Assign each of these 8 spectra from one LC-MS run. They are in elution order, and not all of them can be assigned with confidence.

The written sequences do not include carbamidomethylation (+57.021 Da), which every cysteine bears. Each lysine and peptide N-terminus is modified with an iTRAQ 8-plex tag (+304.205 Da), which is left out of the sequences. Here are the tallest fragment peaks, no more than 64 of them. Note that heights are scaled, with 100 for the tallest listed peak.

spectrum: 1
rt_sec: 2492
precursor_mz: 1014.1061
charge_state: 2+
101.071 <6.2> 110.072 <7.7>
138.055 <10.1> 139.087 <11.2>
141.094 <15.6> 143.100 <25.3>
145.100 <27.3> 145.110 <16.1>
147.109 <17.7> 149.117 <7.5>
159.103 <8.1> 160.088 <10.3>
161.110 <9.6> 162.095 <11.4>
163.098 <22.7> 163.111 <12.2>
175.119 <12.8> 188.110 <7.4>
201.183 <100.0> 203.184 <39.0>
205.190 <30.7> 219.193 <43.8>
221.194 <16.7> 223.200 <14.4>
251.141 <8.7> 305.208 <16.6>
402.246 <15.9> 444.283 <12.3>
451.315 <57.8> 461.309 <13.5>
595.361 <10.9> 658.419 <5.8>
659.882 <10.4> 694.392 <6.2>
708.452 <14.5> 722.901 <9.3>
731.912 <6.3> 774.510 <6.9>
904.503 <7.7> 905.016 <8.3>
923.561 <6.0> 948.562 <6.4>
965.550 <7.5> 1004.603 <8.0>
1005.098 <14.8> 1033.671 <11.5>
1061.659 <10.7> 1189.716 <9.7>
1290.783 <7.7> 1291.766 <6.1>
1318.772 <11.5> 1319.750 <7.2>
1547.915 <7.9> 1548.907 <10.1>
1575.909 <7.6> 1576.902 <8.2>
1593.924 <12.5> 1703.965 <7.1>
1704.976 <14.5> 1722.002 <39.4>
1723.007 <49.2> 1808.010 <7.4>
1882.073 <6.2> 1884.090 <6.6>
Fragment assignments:
  451.315 y1 +K
  708.452 y4 +SGL
  965.550 y6 +QE
  461.309 b1 +R
  774.510 b4 +LTV
  948.562 b6 +SS
  1061.659 b7 +L
  1189.716 b8 +Q
  595.361 b8^2
  1318.772 b9 +E
  659.882 b9^2
  731.912 b11^2 +SG
  1575.909 b12 +L
  658.419 b3-17
  694.392 b10-18^2
  722.901 b11-18^2
  1004.603 precursor-18^2
  1005.098 precursor-17^2
  101.071 imm Q
  305.208 tag ion
  1576.902 b12 iso1
Interpretation: RLTVSSLQESGLK selected as M+1
Posterior probability: 99%
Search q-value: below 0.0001 | From protein: Filamin-A (FLNA, P21333) | Taxon: Homo sapiens

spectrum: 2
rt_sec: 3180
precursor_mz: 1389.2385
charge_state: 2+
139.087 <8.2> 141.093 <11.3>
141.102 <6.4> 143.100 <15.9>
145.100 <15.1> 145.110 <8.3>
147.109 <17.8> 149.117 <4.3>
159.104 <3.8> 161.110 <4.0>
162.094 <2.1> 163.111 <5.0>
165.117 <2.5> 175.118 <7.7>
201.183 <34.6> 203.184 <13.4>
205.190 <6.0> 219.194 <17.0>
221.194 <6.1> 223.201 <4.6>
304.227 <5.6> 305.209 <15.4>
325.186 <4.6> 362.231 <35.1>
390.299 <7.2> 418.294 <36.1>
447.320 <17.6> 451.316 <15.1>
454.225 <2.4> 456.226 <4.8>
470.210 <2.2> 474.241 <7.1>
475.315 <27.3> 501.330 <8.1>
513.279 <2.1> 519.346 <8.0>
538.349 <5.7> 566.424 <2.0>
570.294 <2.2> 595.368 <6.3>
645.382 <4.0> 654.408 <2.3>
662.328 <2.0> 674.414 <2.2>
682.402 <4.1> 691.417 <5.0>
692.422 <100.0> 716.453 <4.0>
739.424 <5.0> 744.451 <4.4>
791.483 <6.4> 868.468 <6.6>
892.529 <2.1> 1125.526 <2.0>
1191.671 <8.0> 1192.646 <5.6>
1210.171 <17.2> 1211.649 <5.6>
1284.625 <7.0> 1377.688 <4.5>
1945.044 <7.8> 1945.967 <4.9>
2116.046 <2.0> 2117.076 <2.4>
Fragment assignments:
  451.316 y1 +K
  538.349 y2 +S
  595.368 y3 +G
  692.422 y4 +P
  791.483 y5 +V
  892.529 y6 +T
  418.294 b1 +I
  519.346 b2 +T
  682.402 b3 +Y
  739.424 b4 +G
  868.468 b5 +E
  1284.625 b10
  674.414 y4-18
  501.330 b2-18
  390.299 a1
  654.408 a3
  325.186 int(PVQ)
  454.225 int(PVQE)
  305.209 tag ion
Interpretation: ITYGETGGNSPVQEFTVPGSK selected as M+1
Posterior probability: 98%
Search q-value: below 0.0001 | From protein: Fibronectin (FN1, P02751) | Taxon: Homo sapiens

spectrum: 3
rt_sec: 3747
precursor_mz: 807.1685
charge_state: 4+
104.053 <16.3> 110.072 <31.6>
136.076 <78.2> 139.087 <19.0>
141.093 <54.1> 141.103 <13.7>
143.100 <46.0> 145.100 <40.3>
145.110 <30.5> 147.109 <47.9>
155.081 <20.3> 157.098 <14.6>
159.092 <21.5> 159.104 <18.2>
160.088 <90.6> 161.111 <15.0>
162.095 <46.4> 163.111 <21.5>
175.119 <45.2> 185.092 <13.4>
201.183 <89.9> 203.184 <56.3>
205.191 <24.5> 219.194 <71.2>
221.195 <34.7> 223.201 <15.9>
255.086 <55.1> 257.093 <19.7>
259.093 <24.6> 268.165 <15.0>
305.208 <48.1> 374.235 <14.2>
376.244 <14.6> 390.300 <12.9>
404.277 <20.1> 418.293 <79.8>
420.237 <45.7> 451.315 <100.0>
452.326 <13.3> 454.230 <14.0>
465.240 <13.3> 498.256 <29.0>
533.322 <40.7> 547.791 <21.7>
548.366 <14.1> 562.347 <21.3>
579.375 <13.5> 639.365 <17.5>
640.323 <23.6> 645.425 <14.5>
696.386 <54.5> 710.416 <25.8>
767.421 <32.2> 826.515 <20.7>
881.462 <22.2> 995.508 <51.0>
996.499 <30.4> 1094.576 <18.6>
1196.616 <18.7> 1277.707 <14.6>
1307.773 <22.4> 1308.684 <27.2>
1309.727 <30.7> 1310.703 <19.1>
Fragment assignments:
  451.315 y1 +K
  579.375 y2 +Q
  710.416 y3 +M
  420.237 b1 +D
  533.322 b2 +L
  696.386 b3 +Y
  767.421 b4 +A
  881.462 b5 +N
  995.508 b6 +N
  1094.576 b7 +V
  562.347 y2-17
  268.165 int(PGI)
  454.230 int(PGIAD)
  104.053 imm M
  136.076 imm Y
Interpretation: DLYANNVLSGGTTMYPGIADRMQK selected as M+2
Posterior probability: 90%
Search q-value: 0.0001

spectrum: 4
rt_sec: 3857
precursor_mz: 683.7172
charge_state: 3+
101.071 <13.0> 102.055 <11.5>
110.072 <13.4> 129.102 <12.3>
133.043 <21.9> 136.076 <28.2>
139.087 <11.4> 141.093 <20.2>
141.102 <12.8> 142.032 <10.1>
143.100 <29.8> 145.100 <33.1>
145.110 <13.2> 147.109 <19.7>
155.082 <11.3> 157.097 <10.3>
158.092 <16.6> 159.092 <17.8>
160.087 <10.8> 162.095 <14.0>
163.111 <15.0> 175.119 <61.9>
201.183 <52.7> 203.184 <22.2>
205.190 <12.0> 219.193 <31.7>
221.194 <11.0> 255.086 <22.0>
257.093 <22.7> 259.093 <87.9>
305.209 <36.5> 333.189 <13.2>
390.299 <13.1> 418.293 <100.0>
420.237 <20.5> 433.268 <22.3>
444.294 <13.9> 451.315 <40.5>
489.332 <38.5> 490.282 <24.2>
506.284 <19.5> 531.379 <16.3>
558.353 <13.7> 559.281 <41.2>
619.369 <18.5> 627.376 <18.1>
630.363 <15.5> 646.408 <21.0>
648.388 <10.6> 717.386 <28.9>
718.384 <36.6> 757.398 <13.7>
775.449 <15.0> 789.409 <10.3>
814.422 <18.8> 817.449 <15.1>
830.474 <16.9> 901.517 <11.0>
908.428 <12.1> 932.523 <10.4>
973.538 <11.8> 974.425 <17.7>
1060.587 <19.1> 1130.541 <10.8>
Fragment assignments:
  175.119 y1 +R
  444.294 y4 +VLG
  630.363 y6 +AD
  717.386 y7 +S
  830.474 y8 +L
  901.517 y9 +A
  506.284 b3 +GGS
  619.369 b4 +I
  158.092 y1-17
  101.071 imm Q
Interpretation: GGSIQTSVNALSADVLGR
Posterior probability: 80%

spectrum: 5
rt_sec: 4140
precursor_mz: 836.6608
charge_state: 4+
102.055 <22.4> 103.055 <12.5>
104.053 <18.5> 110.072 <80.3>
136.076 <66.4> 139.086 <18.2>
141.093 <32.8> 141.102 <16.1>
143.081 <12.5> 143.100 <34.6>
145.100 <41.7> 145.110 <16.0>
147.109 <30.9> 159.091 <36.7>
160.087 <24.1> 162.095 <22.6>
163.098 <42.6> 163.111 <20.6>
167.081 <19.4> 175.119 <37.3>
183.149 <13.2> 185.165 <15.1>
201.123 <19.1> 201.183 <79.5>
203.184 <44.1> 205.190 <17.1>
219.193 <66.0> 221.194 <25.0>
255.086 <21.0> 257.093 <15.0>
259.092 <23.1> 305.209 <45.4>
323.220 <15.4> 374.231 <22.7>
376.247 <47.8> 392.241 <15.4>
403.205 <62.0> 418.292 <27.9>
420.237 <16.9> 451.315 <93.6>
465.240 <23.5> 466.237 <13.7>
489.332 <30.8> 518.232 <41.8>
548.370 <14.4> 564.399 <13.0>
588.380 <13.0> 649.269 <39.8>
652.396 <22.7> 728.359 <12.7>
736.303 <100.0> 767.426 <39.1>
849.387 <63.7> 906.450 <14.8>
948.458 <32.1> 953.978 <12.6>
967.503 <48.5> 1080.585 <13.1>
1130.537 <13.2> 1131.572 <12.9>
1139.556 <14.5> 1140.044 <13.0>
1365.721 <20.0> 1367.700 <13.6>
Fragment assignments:
  175.119 y1 +R
  403.205 y3 +NN
  518.232 y4 +D
  649.269 y5 +M
  736.303 y6 +S
  849.387 y7 +L
  948.458 y8 +V
  376.247 b1 +A
  489.332 b2 +L
  652.396 b3 +Y
  767.426 b4 +D
  967.503 b6 +AE
  1080.585 b7 +L
  1139.556 b18-18^2
  1140.044 b18-17^2
  201.123 int(LS)
  102.055 imm E
  104.053 imm M
  110.072 imm H
  136.076 imm Y
Interpretation: ALYDAELSQMQTHISDTSVVLSMDNNR selected as M+1
Posterior probability: 90%
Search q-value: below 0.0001

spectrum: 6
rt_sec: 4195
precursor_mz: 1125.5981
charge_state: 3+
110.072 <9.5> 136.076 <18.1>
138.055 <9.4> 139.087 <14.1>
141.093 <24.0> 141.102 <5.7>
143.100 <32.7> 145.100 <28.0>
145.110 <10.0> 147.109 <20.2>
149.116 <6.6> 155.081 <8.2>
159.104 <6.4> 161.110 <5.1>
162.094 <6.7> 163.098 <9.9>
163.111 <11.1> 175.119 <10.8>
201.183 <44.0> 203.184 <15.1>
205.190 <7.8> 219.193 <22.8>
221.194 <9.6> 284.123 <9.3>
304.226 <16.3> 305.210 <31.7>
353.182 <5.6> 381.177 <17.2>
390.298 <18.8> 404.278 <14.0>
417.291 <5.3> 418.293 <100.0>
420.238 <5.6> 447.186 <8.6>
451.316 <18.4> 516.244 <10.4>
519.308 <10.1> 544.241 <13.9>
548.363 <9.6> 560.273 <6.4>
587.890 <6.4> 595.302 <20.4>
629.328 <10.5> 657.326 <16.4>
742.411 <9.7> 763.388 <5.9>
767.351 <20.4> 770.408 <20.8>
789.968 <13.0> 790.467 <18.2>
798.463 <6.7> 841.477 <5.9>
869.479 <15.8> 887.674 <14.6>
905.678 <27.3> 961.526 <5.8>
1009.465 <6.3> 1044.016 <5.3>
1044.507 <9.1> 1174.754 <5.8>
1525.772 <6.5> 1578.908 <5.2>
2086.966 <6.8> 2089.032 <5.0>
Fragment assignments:
  175.119 y1 +R
  595.302 y4 +FCI
  767.351 y6 +GD
  1525.772 y10
  763.388 y10^2
  1044.016 y15^2
  418.293 b1 +L
  798.463 b5
  961.526 b6 +Y
  390.298 a1
  284.123 int(PGE)
  381.177 int(PPGE)
  447.186 int(PGEY)
  544.241 int(PPGEY)
  560.273 int(PGEYI)
  657.326 int(PPGEYI)
  136.076 imm Y
  305.210 tag ion
Interpretation: LPPGEYILVPSTFEPNKDGDFCIR selected as M+2
Posterior probability: 90%
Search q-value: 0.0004 | From protein: Calpain-2 catalytic subunit (CAPN2, P17655) | Taxon: Homo sapiens

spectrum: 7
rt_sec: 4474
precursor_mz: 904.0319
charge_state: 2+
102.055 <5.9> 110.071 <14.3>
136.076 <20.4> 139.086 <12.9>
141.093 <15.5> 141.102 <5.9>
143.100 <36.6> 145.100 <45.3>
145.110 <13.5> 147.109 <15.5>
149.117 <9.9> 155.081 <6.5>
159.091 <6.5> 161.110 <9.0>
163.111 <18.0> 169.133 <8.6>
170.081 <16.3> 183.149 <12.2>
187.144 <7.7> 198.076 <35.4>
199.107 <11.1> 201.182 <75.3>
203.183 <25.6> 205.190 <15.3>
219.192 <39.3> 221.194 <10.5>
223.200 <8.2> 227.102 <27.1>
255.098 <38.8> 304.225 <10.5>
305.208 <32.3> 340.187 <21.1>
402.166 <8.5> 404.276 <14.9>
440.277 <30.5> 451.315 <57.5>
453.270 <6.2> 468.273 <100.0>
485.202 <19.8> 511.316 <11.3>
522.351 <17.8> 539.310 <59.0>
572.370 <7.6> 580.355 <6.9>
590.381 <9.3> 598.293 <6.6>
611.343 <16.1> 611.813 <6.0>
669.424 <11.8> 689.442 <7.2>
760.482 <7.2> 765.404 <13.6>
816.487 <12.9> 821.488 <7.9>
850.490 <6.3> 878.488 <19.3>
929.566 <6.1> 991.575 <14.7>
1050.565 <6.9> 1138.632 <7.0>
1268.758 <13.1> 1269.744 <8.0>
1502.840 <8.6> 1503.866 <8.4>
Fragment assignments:
  451.315 y1 +K
  522.351 y2 +A
  669.424 y3 +F
  816.487 y4 +F
  929.566 y5 +L
  1268.758 y8 +PEL
  468.273 b1 +Y
  539.310 b2 +A
  765.404 b4 +PE
  878.488 b5 +L
  991.575 b6 +L
  1138.632 b7 +F
  440.277 a1
  511.316 a2
  850.490 a5
  340.187 int(PEL)
  453.270 int(PELL)
  102.055 imm E
  136.076 imm Y
Interpretation: YAPELLFFAK
Posterior probability: 99%
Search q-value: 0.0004 | From protein: Albumin (ALB, P02768) | Taxon: Homo sapiens

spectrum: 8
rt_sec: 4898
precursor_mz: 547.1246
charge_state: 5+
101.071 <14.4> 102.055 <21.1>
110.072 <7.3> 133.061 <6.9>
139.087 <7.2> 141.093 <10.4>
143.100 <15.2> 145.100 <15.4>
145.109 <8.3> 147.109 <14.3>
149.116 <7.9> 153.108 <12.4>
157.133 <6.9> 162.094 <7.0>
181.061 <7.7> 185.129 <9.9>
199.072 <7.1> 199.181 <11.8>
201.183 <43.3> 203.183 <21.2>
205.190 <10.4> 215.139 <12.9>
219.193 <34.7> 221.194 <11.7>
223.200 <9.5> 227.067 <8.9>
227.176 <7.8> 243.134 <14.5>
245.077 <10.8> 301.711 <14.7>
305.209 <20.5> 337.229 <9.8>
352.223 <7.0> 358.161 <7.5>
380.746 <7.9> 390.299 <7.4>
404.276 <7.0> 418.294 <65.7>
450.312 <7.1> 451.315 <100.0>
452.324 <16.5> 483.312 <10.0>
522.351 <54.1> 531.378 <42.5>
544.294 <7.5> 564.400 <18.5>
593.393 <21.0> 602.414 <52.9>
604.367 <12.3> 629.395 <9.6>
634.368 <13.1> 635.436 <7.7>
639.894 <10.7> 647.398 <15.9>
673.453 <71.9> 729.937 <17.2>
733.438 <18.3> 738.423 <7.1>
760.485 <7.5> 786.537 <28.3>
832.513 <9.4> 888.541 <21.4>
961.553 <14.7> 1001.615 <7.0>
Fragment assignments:
  451.315 y1 +K
  522.351 y2 +A
  593.393 y3 +A
  629.395 y9^2
  729.937 y12^2 +GGS
  418.294 b1 +L
  531.378 b2 +L
  602.414 b3 +A
  673.453 b4 +A
  786.537 b5 +L
  390.299 a1
  157.133 int(LA-28)
  185.129 int(LA)
  199.181 int(LL-28)
  215.139 int(LE-28)
  227.067 int(ED-18)
  227.176 int(LL)
  243.134 int(LE)
  245.077 int(ED)
  358.161 int(LED)
  101.071 imm Q
  102.055 imm E
  305.209 tag ion
Interpretation: LLAALLEDEGGSGRPLLQAAK selected as M+1
Posterior probability: 99%
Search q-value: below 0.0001 | From protein: Talin-1 (TLN1, Q9Y490) | Taxon: Homo sapiens

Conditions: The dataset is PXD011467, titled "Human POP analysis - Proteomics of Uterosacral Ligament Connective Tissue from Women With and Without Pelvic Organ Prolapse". The sample material stems from Homo sapiens. Recorded for this sample: material: uterosacral ligament connective tissue. Protease used: trypsin. Instrument of acquisition: Q Exactive.